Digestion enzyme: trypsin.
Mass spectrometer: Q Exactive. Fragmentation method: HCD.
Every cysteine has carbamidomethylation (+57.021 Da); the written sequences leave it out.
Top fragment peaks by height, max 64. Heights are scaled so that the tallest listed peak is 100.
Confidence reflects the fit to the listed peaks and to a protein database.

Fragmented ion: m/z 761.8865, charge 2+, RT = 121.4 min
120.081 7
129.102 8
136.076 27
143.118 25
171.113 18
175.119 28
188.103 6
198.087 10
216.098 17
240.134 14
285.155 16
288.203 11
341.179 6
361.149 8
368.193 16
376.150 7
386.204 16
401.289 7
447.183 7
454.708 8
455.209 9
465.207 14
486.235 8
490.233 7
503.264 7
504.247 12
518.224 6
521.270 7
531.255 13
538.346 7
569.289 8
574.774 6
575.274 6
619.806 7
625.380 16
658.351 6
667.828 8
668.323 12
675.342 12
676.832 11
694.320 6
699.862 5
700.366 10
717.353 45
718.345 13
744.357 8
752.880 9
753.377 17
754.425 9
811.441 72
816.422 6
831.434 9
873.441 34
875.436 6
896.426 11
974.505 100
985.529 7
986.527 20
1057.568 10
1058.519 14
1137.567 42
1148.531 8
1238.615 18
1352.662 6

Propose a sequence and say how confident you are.
GLNTYYGESHILR
Reliability: firm, 99%

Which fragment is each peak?
136.076 is imm(Y), 143.118 is a2, 171.113 is b2, 175.119 is y1, 188.103 is int. NT-28, 198.087 is int. NT-18, 216.098 is int. NT, 285.155 is b3, 288.203 is y2, 368.193 is b4-18, 386.204 is b4, 401.289 is y3, 531.255 is b5-18, 538.346 is y4, 569.289 is y9^2+, 619.806 is y10^2+, 625.380 is y5, 667.828 is y11-18^2+, 668.323 is y11-17^2+, 676.832 is y11^2+, 694.320 is b6-18, 752.880 is precursor-18^2+, 753.377 is precursor-17^2+, 754.425 is y6, 811.441 is y7, 974.505 is y8, 1137.567 is y9, 1238.615 is y10, 1352.662 is y11

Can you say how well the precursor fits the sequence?
The deviation from the calculated m/z of 761.8861 is +0.6 ppm.

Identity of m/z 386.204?
m/z 386.204 corresponds to b4, i.e. the first 4 residues (GLNT), charge 1+.